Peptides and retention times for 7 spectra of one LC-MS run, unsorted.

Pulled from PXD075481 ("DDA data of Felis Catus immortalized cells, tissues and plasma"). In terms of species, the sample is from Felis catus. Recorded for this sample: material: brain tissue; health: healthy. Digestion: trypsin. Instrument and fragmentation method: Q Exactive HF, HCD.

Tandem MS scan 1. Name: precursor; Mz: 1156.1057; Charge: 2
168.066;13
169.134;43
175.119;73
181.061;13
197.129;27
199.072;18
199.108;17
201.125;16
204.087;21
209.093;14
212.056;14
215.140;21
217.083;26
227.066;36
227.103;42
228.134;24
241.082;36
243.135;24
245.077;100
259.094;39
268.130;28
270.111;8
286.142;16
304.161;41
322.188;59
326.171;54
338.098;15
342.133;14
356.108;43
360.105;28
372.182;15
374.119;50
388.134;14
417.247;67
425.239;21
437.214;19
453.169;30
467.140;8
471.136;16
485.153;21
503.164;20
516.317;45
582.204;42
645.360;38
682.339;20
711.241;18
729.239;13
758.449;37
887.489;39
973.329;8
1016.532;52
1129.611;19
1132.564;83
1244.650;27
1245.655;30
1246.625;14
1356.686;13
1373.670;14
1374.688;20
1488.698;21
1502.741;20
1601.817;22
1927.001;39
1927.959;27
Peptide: STPVPEVVQELPVTSPVDDFR, probability 0.99
Assignments:
- 1132.564: y10
- 175.119: y1
- 322.188: y2
- 326.171: internal-VPE
- 1927.001: y17
- 1245.655: y11
- 268.130: b3-H2O
- 1601.817: y14
- 425.239: internal-VPEV
- 1374.688: y12
- 1502.741: y13
- 682.339: internal-PEVVQE
- 437.214: y3
- 286.142: b3
- 1356.686: y12-H2O
tR = 61.1 min

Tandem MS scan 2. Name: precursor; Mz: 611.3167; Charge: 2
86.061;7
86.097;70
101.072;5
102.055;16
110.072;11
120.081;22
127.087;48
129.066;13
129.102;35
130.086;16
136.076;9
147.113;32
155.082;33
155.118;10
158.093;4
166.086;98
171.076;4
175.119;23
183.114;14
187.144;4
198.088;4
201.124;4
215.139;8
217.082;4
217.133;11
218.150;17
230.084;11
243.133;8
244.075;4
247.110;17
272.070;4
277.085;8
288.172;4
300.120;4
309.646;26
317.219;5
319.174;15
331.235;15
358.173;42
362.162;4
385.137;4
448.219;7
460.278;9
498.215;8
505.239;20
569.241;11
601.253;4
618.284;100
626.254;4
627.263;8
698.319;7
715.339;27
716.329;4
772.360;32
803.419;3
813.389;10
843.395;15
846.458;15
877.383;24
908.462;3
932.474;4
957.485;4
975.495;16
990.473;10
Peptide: VM(+15.99)EGSELELAK, probability 0.99
Assignments:
- 86.097: immonium L/I
- 129.102: y1-H2O
- 147.113: y1
- 218.150: y2
- 247.110: b2
- 130.086: y1-NH3
- 975.495: y9
- 102.055: immonium E
- 846.458: y8
- 331.235: y3
- 183.114: b2-CH4SO
- 460.278: y4
- 957.485: y9-H2O
- 201.124: y2-NH3
tR = 25.3 min

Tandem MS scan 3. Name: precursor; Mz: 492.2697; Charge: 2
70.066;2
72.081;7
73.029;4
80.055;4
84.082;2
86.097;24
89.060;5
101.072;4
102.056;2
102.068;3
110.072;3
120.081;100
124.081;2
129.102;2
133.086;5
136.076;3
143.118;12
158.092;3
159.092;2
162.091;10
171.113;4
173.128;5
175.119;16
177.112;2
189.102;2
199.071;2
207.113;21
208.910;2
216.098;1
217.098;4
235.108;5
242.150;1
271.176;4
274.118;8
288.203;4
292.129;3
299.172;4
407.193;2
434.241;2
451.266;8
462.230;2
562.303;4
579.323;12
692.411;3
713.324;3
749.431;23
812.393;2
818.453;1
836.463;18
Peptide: FSGLQYLR, probability 0.99
Assignments:
- 120.081: immonium F
- 86.097: immonium L/I
- 749.431: y6
- 207.113: a2
- 836.463: y7
- 175.119: y1
- 579.323: y4
- 143.118: internal-GL-CO
- 274.118: b3-H2O
- 451.266: y3
- 235.108: b2
- 101.072: immonium Q
- 217.098: b2-H2O
- 171.113: internal-GL
- 299.172: internal-GLQ
- 288.203: y2
- 562.303: y4-NH3
- 271.176: y2-NH3
- 136.076: immonium Y
- 692.411: y5
- 158.092: y1-NH3
- 292.129: b3
- 434.241: y3-NH3
- 242.150: internal-LQ
- 818.453: y7-H2O
tR = 105.3 min

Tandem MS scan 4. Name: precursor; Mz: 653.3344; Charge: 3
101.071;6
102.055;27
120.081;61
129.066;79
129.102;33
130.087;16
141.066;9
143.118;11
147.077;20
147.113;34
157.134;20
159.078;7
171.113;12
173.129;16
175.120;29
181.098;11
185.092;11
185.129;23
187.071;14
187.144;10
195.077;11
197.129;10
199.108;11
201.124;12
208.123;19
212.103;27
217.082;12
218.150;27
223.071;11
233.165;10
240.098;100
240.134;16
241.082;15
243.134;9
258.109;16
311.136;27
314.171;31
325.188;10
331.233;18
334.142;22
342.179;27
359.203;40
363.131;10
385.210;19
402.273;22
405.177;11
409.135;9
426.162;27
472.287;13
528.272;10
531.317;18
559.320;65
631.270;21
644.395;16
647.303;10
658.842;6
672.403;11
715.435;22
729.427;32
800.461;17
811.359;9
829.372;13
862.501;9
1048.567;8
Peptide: (-17.03)-QKEFDPTITDAGLSLPSR, probability 0.99
Assignments:
- 559.320: y5
- 120.081: immonium F
- 359.203: y3
- 729.427: y7
- 175.120: y1
- 342.179: y3-NH3
- 102.055: immonium E
- 631.270: b5
- 385.210: internal-SLPS
- 800.461: y8
- 240.134: b2
- 829.372: b7
- 472.287: y4
- 185.092: b3++
- 672.403: y6
- 811.359: b7-H2O
- 101.071: immonium Q
tR = 48.0 min

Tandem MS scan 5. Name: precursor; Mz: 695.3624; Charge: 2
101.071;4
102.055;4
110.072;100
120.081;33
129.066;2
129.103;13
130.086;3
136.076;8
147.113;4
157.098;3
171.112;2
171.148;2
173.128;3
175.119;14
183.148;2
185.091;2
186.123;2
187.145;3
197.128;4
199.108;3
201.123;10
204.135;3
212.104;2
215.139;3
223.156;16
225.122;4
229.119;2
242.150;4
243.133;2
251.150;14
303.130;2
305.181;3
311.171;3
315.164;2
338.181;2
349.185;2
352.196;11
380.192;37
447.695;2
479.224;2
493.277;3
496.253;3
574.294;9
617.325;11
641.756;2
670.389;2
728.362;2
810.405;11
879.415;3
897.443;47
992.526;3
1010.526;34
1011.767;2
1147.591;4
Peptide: (+42.01)-SIHLSSQVFSSR, probability 0.99
Assignments:
- 110.072: immonium H
- 897.443: y8
- 380.192: b3
- 1010.526: y9
- 120.081: immonium F
- 223.156: internal-IH-CO
- 251.150: internal-IH
- 175.119: y1
- 352.196: a3
- 810.405: y7
- 201.123: internal-LS
- 574.294: y10++
- 101.071: immonium Q
- 225.122: b2-H2O
- 102.055: a1
- 1147.591: y10
- 173.128: internal-LS-CO
- 493.277: b4
- 992.526: y9-H2O
- 496.253: y4
- 215.139: a2
- 303.130: internal-SSQ
- 338.181: internal-HLS
- 479.224: y4-NH3
- 349.185: y3
- 243.133: b2
- 315.164: internal-SQV
tR = 80.3 min

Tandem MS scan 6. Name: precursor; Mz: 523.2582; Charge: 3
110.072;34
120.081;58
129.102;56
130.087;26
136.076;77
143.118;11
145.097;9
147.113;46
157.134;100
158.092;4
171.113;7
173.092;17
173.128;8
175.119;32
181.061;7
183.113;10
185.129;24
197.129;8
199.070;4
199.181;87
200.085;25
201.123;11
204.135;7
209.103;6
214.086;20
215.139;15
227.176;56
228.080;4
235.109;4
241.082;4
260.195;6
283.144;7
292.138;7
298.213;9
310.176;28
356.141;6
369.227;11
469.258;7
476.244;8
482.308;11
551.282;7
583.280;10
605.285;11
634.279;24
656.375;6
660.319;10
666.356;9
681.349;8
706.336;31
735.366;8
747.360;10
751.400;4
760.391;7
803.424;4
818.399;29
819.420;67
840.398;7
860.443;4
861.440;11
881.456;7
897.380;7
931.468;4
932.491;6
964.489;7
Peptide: AIM(+15.99)AHM(+15.99)TVEEIYK, probability 0.99
Assignments:
- 157.134: a2
- 136.076: immonium Y
- 129.102: y1-H2O
- 147.113: y1
- 110.072: immonium H
- 310.176: y2
- 130.087: y1-NH3
- 185.129: b2
- 583.280: y9++
- 681.349: y5
- 551.282: y9-CH4SO++
- 881.456: y7
- 356.141: internal-M(+15.99)AH
tR = 25.6 min

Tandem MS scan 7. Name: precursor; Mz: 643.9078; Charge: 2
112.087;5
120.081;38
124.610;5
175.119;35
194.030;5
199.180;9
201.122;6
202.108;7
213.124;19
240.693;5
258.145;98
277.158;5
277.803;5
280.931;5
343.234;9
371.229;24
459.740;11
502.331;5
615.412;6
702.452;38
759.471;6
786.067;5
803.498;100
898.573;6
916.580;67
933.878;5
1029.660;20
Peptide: SGLLLTSILTLR, probability 0.99
Assignments:
- 803.498: y7
- 258.145: b3
- 916.580: y8
- 702.452: y6
- 175.119: y1
- 371.229: b4
- 1029.660: y9
- 343.234: a4
- 201.122: internal-SI
- 615.412: y5
- 898.573: b9
- 502.331: y4
- 112.087: immonium R-NH3
tR = 120.4 min